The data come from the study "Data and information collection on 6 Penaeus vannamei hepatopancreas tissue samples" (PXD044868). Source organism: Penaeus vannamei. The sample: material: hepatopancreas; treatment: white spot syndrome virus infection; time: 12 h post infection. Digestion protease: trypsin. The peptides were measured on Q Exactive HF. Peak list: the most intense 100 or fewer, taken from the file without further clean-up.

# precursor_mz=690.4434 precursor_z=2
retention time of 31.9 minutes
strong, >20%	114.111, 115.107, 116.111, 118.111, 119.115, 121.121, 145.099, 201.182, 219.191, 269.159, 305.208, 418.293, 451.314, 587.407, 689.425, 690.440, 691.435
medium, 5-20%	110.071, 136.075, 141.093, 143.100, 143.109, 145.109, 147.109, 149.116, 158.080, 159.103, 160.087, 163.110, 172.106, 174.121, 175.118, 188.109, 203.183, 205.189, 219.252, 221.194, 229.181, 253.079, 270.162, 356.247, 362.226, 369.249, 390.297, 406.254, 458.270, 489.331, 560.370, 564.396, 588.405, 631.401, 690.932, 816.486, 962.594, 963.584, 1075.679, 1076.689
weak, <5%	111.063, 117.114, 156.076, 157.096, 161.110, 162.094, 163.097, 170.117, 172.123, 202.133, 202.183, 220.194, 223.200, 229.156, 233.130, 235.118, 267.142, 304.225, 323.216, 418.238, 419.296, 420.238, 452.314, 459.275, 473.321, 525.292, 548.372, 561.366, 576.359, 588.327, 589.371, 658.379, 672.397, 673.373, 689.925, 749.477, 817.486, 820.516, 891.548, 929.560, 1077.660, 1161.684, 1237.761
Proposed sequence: [iTRAQ8plex]-IAAAGQIK[iTRAQ8plex] (confidence 99%)
Monoisotopic mass: 1378.8758 Da | Mass error: -2.5 ppm | Explained intensity: 47% | Backbone bonds with an ion: 6 of 7 | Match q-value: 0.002 | Observed mass: 1378.872 Da | Termini: one end was not made by the enzyme
Peak identities:
| m/z | ion |
|---|---|
| 451.314 | y1 |
| 564.396 | y2 |
| 749.477 | y4 |
| 820.516 | y5 |
| 891.548 | y6 |
| 962.594 | y7 |
| 418.293 | b1 |
| 489.331 | b2 |
| 560.370 | b3 |
| 631.401 | b4 |
| 816.486 | b6 |
| 929.560 | b7 |
| 390.297 | a1 |
| 690.440 | precursor++ |
| 305.208 | whole tag |
| 114.111 | reporter ion |
| 115.107 | reporter ion |
| 116.111 | reporter ion |
| 117.114 | reporter ion |
| 118.111 | reporter ion |
| 119.115 | reporter ion |
| 121.121 | reporter ion |
| 419.296 | b1 isotope |
| 452.314 | y1 isotope |
| 817.486 | b6 isotope |